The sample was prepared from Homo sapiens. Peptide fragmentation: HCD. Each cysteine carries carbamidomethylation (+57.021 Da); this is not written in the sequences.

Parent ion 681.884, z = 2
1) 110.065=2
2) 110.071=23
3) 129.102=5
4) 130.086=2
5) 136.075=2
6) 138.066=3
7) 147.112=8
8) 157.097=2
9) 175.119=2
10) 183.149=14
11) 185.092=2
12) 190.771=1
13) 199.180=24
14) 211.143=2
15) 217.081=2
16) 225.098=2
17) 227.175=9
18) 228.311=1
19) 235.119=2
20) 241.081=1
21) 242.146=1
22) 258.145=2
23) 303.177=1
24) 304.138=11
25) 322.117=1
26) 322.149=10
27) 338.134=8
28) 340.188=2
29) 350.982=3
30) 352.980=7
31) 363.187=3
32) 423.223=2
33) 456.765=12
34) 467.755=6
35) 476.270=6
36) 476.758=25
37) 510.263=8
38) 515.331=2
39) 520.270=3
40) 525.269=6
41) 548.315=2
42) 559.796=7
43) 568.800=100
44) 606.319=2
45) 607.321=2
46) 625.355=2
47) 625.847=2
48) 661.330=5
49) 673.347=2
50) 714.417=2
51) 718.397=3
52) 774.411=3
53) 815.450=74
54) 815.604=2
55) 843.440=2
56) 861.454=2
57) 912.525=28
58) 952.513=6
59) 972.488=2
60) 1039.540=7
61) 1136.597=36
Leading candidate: LLPSHPLELSEK (firm, 99%)
Modified residues: none
Matched intensity: 78%
Bond coverage: 8 of 11
Protein match: Proteasome maturation protein (POMP, Q9Y244)
Taxon: Homo sapiens
Measured neutral mass: 1361.753 Da
Residues the ladder does not order: L7-E8, S10-E11
Explained peaks: y1 (147.11) | y3 (363.19) | y4 (476.27) | y6 (718.40) | y7 (815.45) | y8 (952.51) | y8^2 (476.76) | y9 (1039.54) | y9^2 (520.27) | y10 (1136.60) | y10^2 (568.80) | b2 (227.18) | b5 (548.32) | y1-H2O (129.10) | y1-NH3 (130.09) | y2-H2O (258.15) | y8-H2O^2 (467.76) | y10-H2O^2 (559.80) | a2 (199.18) | int(PS-CO) (157.10) | int(LP-CO) (183.15) | int(PS) (185.09) | int(LP) (211.14) | int(SE) (217.08) | int(SH) (225.10) | int(HP) (235.12) | int(PSH-H2O) (304.14) | int(PSH) (322.15) | int(PLE) (340.19) | int(PSHPLE) (661.33) | immonium H (110.07)